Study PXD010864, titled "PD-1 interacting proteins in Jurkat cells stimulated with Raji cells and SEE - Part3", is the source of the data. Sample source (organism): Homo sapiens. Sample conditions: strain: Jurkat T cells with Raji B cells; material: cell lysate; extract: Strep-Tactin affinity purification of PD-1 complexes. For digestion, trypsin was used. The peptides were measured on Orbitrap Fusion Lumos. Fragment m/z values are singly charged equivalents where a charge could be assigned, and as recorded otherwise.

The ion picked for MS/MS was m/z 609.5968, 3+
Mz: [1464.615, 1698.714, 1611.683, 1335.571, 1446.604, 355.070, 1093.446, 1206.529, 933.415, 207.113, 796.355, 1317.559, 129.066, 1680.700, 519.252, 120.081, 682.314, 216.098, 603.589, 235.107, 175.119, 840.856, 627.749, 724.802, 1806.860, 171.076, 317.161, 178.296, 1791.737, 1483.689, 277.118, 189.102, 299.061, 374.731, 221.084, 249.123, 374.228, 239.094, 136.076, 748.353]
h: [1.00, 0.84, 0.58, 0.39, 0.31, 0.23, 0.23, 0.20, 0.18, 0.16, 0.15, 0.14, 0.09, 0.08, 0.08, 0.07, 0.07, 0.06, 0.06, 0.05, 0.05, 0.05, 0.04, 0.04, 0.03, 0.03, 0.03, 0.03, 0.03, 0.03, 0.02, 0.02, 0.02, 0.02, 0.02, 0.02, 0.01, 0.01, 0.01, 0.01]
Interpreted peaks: 120.081 imm(F), 129.066 b2, 136.076 imm(Y), 175.119 y1, 207.113 int. SF-CO, 216.098 b3, 235.107 int. SF, 249.123 int. FE-CO, 277.118 int. FE, 519.252 y4, 603.589 parent-H2O 3+, 682.314 y5, 796.355 y6, 840.856 y13-H2O 2+, 933.415 y7, 1093.446 y8, 1206.529 y9, 1317.559 y10-H2O, 1335.571 y10, 1446.604 y11-H2O, 1464.615 y11, 1611.683 y12, 1680.700 y13-H2O, 1698.714 y13
Match: GASFEELC(cam)HNYTQDR, probability 99%
Formula: C76H111N23O28S | Error: -0.2 ppm | Intensity explained: 89% | Bond coverage: 11 of 14 | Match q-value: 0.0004 | Protein: Unconventional myosin-XVIIIa (MYO18A, Q92614) | Organism: Homo sapiens | Precursor neutral mass: 1825.769 Da | Residues the ladder does not order: G1-A2, T12-D14